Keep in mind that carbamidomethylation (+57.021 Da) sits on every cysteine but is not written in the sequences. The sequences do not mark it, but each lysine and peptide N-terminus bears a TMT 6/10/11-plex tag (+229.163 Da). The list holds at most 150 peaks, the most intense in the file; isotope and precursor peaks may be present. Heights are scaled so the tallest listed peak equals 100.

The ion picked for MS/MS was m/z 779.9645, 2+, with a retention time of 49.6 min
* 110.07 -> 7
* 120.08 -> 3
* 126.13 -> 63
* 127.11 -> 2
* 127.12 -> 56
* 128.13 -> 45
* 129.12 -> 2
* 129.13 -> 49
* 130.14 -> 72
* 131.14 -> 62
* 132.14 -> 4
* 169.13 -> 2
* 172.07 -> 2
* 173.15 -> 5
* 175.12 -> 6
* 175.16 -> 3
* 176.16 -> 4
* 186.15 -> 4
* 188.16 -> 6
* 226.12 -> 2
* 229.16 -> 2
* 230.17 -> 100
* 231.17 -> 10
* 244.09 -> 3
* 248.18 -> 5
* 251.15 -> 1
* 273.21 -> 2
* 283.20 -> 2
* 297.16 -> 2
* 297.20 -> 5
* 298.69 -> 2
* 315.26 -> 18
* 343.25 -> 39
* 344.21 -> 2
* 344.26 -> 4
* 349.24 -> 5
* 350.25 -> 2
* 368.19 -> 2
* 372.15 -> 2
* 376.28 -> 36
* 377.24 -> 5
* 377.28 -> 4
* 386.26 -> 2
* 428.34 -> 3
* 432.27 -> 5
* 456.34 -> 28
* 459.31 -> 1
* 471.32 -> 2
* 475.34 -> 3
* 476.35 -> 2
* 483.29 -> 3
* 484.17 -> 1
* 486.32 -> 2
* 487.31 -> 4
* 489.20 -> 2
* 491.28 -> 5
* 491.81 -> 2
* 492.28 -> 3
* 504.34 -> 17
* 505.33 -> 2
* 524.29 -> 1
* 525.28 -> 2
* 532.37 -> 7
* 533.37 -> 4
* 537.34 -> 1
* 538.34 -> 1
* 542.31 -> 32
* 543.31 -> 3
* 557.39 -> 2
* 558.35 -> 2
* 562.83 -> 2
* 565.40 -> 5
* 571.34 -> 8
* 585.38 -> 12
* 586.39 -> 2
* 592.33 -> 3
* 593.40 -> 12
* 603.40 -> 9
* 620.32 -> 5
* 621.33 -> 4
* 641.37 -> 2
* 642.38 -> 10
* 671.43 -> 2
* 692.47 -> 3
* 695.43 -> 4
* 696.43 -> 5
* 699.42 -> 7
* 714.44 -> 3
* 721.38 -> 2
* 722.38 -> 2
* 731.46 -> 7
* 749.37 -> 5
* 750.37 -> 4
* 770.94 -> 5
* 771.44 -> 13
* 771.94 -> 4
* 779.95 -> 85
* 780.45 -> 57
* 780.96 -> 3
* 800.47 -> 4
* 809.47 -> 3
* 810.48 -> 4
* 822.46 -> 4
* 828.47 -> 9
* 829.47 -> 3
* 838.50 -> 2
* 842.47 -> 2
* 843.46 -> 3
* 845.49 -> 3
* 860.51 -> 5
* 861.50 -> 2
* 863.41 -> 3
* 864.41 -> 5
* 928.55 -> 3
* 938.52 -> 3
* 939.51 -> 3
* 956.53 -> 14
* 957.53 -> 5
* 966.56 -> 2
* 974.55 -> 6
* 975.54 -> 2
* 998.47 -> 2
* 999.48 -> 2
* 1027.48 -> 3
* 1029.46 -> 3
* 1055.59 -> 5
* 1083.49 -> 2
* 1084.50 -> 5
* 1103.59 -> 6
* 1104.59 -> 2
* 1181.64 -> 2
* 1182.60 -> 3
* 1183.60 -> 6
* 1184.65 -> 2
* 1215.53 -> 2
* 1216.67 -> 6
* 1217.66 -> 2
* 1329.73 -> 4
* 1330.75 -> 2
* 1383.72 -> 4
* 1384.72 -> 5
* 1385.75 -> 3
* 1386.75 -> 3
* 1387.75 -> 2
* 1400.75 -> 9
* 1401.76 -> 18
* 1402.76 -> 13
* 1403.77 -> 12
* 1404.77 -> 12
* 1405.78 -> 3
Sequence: LLENEQVQK (confident)
Theoretical neutral mass: 1557.9132 Da
Precursor error: +0.8 ppm
Bonds covered: 8 of 8
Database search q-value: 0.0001
Ion assignments:
tag reporter: 126.13
tag reporter: 127.12
tag reporter: 128.13
tag reporter: 129.13
tag reporter: 130.14
tag reporter: 131.14
tag reporter M+1: 132.14
intact tag: 230.17
intact tag M+1: 231.17
a1: 315.26
b1: 343.25
b1 M+1: 344.26
internal NEQ: 372.15
y1: 376.28
y1 M+1: 377.28
a2: 428.34
b2: 456.34
y2-17: 487.31
y2: 504.34
a3: 557.39
b3: 585.38
b3 M+1: 586.39
y3: 603.40
a4: 671.43
b4: 699.42
y4-17: 714.44
y4: 731.46
a5: 800.47
b5: 828.47
b5 M+1: 829.47
y5: 860.51
b6-18: 938.52
b6: 956.53
b6 M+1: 957.53
y6: 974.55
b7: 1055.59
y7: 1103.59
y7 M+1: 1104.59
y8: 1216.67
y8 M+1: 1217.66
Probable co-eluting peptide: FNEENYGVK/2 at m/z 779.42, with y2 475.34, b2 491.28, y3 532.37, b3 620.32, y4 695.43, b4 749.37, y5 809.47, b5 863.41, b7 1083.49

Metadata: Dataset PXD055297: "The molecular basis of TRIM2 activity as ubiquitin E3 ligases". The study covers Homo sapiens and Mus musculus. Recorded for this sample: method: TMT isobaric labelling, high pH reversed-phase fractionation, nanoLC-MS/MS DDA; fraction: fraction 11. The digestion used trypsin. The method of fragmentation was HCD.